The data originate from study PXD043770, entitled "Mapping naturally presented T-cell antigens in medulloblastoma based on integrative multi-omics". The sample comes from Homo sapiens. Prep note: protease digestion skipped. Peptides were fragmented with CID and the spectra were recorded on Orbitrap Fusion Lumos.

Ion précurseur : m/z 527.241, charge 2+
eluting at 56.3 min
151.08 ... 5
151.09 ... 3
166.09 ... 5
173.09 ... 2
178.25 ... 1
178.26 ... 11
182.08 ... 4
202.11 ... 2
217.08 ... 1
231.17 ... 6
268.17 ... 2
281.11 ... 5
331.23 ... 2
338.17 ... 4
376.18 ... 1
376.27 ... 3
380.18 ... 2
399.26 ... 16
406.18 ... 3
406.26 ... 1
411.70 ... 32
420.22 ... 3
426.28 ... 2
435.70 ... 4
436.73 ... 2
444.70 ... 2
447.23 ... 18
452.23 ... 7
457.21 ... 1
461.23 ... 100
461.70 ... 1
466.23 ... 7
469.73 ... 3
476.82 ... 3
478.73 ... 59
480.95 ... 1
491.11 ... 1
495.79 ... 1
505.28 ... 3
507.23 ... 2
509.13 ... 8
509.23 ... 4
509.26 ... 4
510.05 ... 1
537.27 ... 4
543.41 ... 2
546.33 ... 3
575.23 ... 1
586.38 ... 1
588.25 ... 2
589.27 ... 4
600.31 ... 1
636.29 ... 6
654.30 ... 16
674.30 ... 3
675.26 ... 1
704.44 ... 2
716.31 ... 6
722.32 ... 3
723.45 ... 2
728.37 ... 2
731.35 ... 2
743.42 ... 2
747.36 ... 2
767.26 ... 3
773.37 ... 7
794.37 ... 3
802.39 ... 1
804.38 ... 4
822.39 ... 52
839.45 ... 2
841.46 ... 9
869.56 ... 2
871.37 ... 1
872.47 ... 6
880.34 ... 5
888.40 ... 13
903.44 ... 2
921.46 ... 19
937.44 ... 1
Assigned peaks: 166.09 [y1] | 217.08 [b2] | 281.11 [y2] | 380.18 [y3] | 575.23 [b5] | 674.30 [b6] | 773.37 [b7] | 871.37 [b8-17] | 888.40 [b8]
ID: SETEQVVDF
Reliability: 0.99
Chemical formula: C45H68N10O19
Share of listed intensity explained: 7%
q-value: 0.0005
Protein match: Histone acetyltransferase KAT7 (KAT7, O95251)
Location: 102-110
Protein's organism: Homo sapiens
Measured neutral mass: 1052.467 Da
Stretches of unproven order: S1-E2, T3-Q5